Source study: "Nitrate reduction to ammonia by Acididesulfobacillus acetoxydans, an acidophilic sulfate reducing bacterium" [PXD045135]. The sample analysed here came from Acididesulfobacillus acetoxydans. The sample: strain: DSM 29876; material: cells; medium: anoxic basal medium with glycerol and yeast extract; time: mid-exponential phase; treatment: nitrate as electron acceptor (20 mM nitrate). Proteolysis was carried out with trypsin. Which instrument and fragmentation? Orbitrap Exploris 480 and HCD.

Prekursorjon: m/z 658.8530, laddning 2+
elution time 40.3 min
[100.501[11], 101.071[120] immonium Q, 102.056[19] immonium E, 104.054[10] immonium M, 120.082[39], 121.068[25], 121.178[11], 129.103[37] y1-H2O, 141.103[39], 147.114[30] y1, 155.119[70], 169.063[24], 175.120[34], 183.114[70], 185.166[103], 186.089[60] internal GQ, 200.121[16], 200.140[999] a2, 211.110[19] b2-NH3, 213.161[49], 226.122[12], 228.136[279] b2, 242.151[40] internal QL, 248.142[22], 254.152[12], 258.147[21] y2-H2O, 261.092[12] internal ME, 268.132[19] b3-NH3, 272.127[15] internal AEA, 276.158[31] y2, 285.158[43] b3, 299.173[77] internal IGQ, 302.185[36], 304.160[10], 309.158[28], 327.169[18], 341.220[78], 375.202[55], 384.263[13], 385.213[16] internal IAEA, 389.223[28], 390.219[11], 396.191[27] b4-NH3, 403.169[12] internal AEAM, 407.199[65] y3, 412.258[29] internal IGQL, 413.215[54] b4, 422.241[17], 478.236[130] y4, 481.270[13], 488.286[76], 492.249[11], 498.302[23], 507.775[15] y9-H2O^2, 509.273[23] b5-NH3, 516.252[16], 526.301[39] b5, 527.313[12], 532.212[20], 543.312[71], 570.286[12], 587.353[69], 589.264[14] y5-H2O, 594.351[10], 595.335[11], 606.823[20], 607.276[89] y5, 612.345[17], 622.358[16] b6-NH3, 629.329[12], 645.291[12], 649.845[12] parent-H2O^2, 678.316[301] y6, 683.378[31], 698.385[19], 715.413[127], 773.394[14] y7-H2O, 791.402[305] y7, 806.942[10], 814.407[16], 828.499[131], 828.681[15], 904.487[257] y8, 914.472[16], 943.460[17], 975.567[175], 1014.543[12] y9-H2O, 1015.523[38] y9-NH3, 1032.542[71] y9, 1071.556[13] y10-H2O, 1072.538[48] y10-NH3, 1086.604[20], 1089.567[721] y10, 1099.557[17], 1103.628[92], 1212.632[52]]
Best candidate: NIGQLIAEAMEK (confidence 99%)
Modified residues: none | Formula: C56H97N15O19S | Monoisotopic mass: 1315.6806 Da | Precursor mass error: +8.2 ppm | Source protein: Chaperonin GroEL (groEL, A0A8S0XW11) | Position in protein: 155-166 | Species: Acididesulfobacillus acetoxydans | Residues the ladder does not order: N1-I2